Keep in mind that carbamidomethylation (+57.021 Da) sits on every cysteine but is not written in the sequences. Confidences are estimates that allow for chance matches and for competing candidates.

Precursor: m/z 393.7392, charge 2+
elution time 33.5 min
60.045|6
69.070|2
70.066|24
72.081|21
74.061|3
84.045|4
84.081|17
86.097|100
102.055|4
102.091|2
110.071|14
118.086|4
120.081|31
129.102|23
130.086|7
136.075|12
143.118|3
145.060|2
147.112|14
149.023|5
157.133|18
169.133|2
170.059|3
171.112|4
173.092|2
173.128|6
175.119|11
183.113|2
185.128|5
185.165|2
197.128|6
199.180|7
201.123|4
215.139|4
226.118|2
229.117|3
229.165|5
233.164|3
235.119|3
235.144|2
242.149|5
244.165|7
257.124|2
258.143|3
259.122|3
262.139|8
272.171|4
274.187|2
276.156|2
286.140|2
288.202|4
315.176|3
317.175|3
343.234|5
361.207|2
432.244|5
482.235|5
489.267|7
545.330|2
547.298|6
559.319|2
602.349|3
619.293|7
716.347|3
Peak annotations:
m/z 147.112: y1 +K
m/z 262.139: y2 +D
m/z 361.207: y3 +V
m/z 432.244: y4 +A
m/z 489.267: y5 +G
m/z 602.349: y6 +I
m/z 185.128: b2 +AL
m/z 129.102: y1-18
m/z 130.086: y1-17
m/z 157.133: a2
m/z 242.149: int IGA
m/z 286.140: int AVD
m/z 72.081: V immonium
m/z 84.081: K-17 immonium
m/z 86.097: L/I immonium
First choice: ALIGAVDK
Assignment confidence: 99%
Other contenders: -
Mods: none; Monoisotopic mass: 785.4647 Da; Cleavages seen: 6 of 7; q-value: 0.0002; Protein match: Mitochondrial pyruvate carrier (G4VLQ2); Position in protein: 7-14; Organism: Schistosoma mansoni; Residues the ladder does not order: A1-L2

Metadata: Sample origin: Schistosoma mansoni. Proteolysis was carried out with trypsin.